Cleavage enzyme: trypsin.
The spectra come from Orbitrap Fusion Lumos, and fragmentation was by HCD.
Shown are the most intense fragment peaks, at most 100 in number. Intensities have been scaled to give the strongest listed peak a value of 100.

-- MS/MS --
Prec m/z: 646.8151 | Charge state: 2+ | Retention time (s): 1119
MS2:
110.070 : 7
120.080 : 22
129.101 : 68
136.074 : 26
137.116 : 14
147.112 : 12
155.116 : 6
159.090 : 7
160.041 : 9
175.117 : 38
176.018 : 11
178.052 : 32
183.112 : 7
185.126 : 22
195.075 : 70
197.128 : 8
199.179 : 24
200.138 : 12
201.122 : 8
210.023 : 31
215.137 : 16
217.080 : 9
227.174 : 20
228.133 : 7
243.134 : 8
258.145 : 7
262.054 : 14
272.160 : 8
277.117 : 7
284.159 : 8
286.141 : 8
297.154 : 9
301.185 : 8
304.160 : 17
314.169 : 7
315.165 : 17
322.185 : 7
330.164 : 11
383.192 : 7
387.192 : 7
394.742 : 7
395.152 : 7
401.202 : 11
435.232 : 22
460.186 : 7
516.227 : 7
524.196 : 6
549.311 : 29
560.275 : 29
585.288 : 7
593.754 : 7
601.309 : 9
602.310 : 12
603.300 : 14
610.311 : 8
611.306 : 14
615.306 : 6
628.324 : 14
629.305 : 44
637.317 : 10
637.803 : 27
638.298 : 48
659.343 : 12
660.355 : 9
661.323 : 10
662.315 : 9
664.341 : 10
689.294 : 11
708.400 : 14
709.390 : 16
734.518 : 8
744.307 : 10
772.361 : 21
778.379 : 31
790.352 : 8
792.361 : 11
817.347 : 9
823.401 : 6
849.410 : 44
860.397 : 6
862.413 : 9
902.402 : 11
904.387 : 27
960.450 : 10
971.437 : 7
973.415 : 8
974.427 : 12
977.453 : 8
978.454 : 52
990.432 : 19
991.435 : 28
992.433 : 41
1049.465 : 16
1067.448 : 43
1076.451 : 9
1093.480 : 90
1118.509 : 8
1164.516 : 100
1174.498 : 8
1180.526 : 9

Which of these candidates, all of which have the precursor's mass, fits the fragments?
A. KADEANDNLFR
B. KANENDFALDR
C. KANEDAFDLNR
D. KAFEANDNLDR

The answer is KADEANDNLFR, option A. A count of matched b and y ions gives 14 for A, 5 for B, 6 for C and 6 for D.

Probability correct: 0.99
Fragment assignments: immonium F (120.080), y1+ (175.117), b2-NH3+ (183.112), b2+ (200.138), b3-H2O+ (297.154), b3+ (315.165), y2+ (322.185), y4+ (549.311), parent-H2O++ (637.803), parent-NH3++ (638.298), y5+ (664.341), b7+ (744.307), y6+ (778.379), y7+ (849.410), y8-H2O+ (960.450), b9+ (971.437), y8+ (978.454), y9-NH3+ (1076.451), y9+ (1093.480), b10+ (1118.509), y10+ (1164.516)